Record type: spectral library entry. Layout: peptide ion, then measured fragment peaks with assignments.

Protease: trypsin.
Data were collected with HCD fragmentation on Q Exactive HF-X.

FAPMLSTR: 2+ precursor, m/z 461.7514
[102.057, 7]; [110.073, 7]; [120.083, 100] [imm. F]; [129.104, 44]; [130.067, 9];
[130.088, 14]; [136.078, 36]; [147.115, 26]; [153.104, 15]; [155.083, 5];
[155.120, 5]; [159.094, 16]; [173.095, 12]; [173.131, 19]; [175.122, 11] [y1];
[185.167, 6]; [186.126, 10]; [187.147, 9]; [191.120, 30] [a2]; [197.131, 8];
[199.183, 53]; [201.089, 8]; [201.108, 28]; [201.127, 12]; [215.142, 5];
[219.116, 9] [b2]; [227.178, 12]; [229.103, 19]; [234.149, 5]; [249.163, 7];
[260.200, 17]; [267.119, 6]; [272.127, 5]; [277.158, 5]; [293.118, 7];
[331.239, 6]; [352.696, 70] [y6++]; [363.204, 14] [y3]; [364.155, 12]; [376.226, 5];
[387.715, 6]; [402.278, 12]; [435.193, 13]; [449.242, 5]; [476.290, 57] [y4];
[520.281, 13]; [521.302, 18]; [527.302, 16]; [531.324, 7]; [532.326, 7];
[548.281, 5]; [549.284, 8]; [607.331, 44] [y5]; [622.365, 15]; [631.347, 6];
[694.386, 20]; [695.389, 52]; [704.386, 55] [y6]; [708.414, 6]; [713.385, 8];
[722.459, 4]; [723.413, 28]; [808.474, 23]; [810.446, 26]
Confidence: 98%

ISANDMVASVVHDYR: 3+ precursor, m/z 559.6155
[104.055, 19] [imm. M]; [120.083, 11]; [127.088, 10]; [131.084, 15] [SA-CO internal]; [159.079, 14] [SA internal];
[173.131, 47] [a2]; [175.093, 12]; [175.121, 12] [y1]; [183.115, 30] [b2-H2O]; [186.090, 8] [AN internal];
[200.142, 11]; [201.126, 31] [b2]; [203.088, 10]; [203.123, 6]; [219.083, 6] [DM-CO internal];
[228.137, 8]; [230.080, 18] [ND internal]; [240.138, 6]; [247.079, 10] [DM internal]; [254.153, 13] [b3-H2O];
[273.123, 6] [SAN internal]; [295.642, 8] [y4++]; [301.118, 31] [AND internal]; [338.187, 86] [y2]; [339.135, 8];
[345.176, 6] [y5++]; [350.217, 10]; [350.717, 10]; [361.122, 19] [NDM internal]; [370.141, 7];
[388.152, 19] [SAND internal]; [426.167, 6]; [432.161, 5] [ANDM internal]; [438.224, 8] [y7++]; [443.196, 12];
[453.216, 15] [y3]; [473.747, 19] [y8++]; [487.342, 6]; [502.166, 6]; [519.194, 8];
[523.282, 16] [y9++]; [572.383, 6]; [573.245, 5] [y4-NH3]; [588.804, 10] [y10++]; [590.277, 41] [y4];
[600.247, 7]; [646.315, 10] [y11++]; [684.435, 8]; [689.347, 39] [y5]; [699.426, 26];
[700.430, 29]; [703.338, 11] [y12++]; [738.855, 8] [y13++]; [782.376, 12] [y14++]; [782.875, 13] [y14++ M+1];
[788.415, 16] [y6]; [815.484, 7]; [847.517, 7]; [875.450, 50] [y7]; [918.556, 10];
[946.487, 100] [y8]; [1045.555, 40] [y9]; [1176.599, 8] [y10]; [1291.626, 6] [y11]
Confidence: 99%

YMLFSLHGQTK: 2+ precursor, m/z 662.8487
[101.073, 10] [imm. Q]; [120.083, 33] [imm. F]; [129.104, 14] [y1-H2O]; [133.088, 8]; [136.078, 25] [imm. Y];
[147.115, 13] [y1]; [171.152, 19]; [183.079, 8]; [183.115, 21]; [185.131, 7];
[199.147, 15]; [200.106, 35]; [201.126, 75]; [211.110, 12]; [218.153, 8];
[219.116, 31]; [229.121, 59]; [242.153, 8]; [267.120, 56] [a2]; [272.164, 14];
[282.184, 9]; [295.115, 44] [b2]; [299.176, 22]; [309.185, 100]; [313.191, 22];
[328.192, 21]; [346.251, 10]; [381.256, 9]; [384.227, 8]; [408.200, 7] [b3];
[409.251, 17]; [412.261, 11]; [414.277, 29]; [433.246, 17] [y4]; [515.795, 12] [y9++];
[518.301, 16]; [570.305, 19] [y5]; [581.315, 9] [y10++]; [589.298, 8]; [624.813, 15];
[635.286, 13]; [647.348, 12]; [681.358, 20]; [718.382, 12]; [734.356, 25];
[736.380, 12]; [736.879, 15]; [745.390, 9]; [770.426, 26] [y7]; [777.459, 8];
[780.908, 26]; [819.430, 23]; [830.440, 11]; [830.953, 8]; [890.465, 14];
[917.495, 30] [y8]; [939.493, 10]; [991.518, 18]; [1030.581, 25] [y9]; [1052.578, 8];
[1106.545, 21]; [1177.583, 34]; [1248.622, 30]; [1361.710, 14]
Confidence: 99%

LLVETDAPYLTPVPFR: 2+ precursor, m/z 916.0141
[102.948, 4]; [120.083, 6] [imm. F]; [121.066, 4]; [199.183, 28] [a2]; [213.163, 4] [LV internal];
[227.179, 61] [b2]; [229.122, 13] [VE internal]; [300.936, 5]; [301.155, 5]; [326.248, 15] [b3];
[329.152, 6]; [330.172, 8] [VET internal]; [342.207, 6] [LVE internal]; [346.132, 4] [ETD internal]; [377.151, 22];
[399.160, 4]; [417.166, 4] [ETDA internal]; [419.246, 25] [y3]; [429.237, 5]; [431.199, 5];
[445.200, 6] [VETD internal]; [448.225, 13]; [455.294, 7] [b4]; [476.219, 9]; [516.236, 6];
[530.252, 4]; [573.347, 7]; [615.370, 35] [y5]; [629.325, 6]; [643.337, 7];
[666.369, 5]; [671.374, 8] [b6]; [674.286, 4]; [692.294, 5]; [716.418, 25] [y6];
[724.398, 5] [b7-H2O]; [742.411, 6] [b7]; [779.463, 4]; [785.462, 14]; [787.370, 6];
[805.382, 9]; [806.388, 10]; [829.506, 9] [y7]; [886.438, 4]; [887.444, 4];
[904.450, 5]; [905.457, 7]; [925.559, 76]; [926.562, 96]; [992.573, 6] [y8];
[1024.631, 14]; [1025.630, 24]; [1089.624, 100] [y9]; [1137.713, 6]; [1138.716, 13];
[1160.661, 27] [y10]; [1267.760, 7]; [1275.691, 20] [y11]; [1353.792, 6]; [1354.791, 17];
[1376.740, 25] [y12]; [1487.760, 4]; [1505.784, 21] [y13]; [1604.857, 7] [y14]
Confidence: 99%